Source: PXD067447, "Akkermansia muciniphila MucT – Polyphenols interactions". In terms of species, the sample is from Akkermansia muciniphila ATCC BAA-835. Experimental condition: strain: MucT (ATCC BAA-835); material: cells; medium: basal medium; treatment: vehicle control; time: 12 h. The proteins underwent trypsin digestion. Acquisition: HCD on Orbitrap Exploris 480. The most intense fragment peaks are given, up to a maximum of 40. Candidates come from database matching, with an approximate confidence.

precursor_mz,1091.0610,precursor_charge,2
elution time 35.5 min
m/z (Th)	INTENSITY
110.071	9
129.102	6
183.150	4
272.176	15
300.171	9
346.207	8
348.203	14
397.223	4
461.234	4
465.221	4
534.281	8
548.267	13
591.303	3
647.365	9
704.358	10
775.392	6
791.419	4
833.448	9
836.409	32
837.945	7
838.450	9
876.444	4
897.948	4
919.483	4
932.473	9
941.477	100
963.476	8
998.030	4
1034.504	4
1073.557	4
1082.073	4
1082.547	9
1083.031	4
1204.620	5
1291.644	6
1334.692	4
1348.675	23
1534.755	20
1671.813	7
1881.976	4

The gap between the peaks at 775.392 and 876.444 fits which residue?
The spacing comes out at 101.052. That corresponds to threonine (T), residue mass 101.048.

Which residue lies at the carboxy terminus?
Lysine, K.

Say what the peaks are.
941.477 y19(2+) | 836.409 y17(2+) | 1348.675 y15 | 272.176 a2 | 348.203 internal PIH | 548.267 y5 | 704.358 y7 | 647.365 b5 | 110.071 H immonium | 1082.547 precursor-NH3(2+) | 932.473 y19-H2O(2+) | 300.171 b2 | 833.448 b6 | 534.281 internal PIHW | 963.476 y10 | 346.207 y3 | 1671.813 y17 | 1291.644 y14 | 129.102 y1-H2O | 775.392 y8 | 1204.620 y13 | 461.234 y4 | 397.223 b3 | 1034.504 y11 | 876.444 y9 | 998.030 y20(2+) | 591.303 internal PIHWG

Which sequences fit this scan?
WIPIHWGSLGASTAGVSDAQK
Match probability: 99%